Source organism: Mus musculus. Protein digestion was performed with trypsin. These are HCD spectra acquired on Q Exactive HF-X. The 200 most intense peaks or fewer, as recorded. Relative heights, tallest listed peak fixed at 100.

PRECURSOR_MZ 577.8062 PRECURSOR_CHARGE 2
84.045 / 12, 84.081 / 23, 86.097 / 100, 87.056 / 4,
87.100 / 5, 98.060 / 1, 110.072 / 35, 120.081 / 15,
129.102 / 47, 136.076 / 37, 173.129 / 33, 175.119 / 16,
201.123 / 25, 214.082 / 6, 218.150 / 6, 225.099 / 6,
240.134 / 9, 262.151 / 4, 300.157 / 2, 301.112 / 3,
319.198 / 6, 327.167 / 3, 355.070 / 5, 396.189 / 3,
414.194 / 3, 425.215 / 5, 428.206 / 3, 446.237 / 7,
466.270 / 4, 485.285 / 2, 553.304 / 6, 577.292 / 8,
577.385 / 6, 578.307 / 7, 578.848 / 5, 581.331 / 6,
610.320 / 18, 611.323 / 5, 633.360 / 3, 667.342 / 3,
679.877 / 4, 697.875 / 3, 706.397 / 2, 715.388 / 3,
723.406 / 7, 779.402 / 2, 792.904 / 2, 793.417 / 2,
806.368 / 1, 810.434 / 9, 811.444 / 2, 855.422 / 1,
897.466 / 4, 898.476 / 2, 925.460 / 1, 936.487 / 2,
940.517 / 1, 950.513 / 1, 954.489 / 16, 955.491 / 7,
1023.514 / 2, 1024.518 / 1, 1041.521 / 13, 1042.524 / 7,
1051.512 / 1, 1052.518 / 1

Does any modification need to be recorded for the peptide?
None to report.

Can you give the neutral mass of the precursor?
It comes to 1153.598 Da, via (m/z − 1.00728) × 2.

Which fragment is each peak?
218.150 [y2+], 319.198 [y3+], 466.270 [y4+], 553.304 [y5+], 610.320 [y6+], 723.406 [y7+], 810.434 [y8+], 897.466 [y9+], 954.489 [y10+], 1041.521 [y11+], 201.123 [b2+], 129.102 [y1-H2O+], 793.417 [y8-NH3+], 936.487 [y10-H2O+], 1023.514 [y11-H2O+], 240.134 [b3-H2O+], 327.167 [b4-H2O+], 173.129 [a2+], 84.081 [imm(K-NH3)], 86.097 [imm(L/I)], 120.081 [imm(F)], 87.100 [imm(L/I) 13C], 611.323 [y6+ 13C], 811.444 [y8+ 13C], 898.476 [y9+ 13C], 955.491 [y10+ 13C], 1024.518 [y11-H2O+ 13C], 1042.524 [y11+ 13C]

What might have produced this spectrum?
LSGSSLGSFTAK
Match probability: 99%
Runners-up: none found

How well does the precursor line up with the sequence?
The theoretical value, m/z 577.8062, yields a relative error of 0.0 ppm.

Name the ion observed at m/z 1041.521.
Ion y11+ is the peak at m/z 1041.521: the last 11 residues (SGSSLGSFTAK), charge 1+.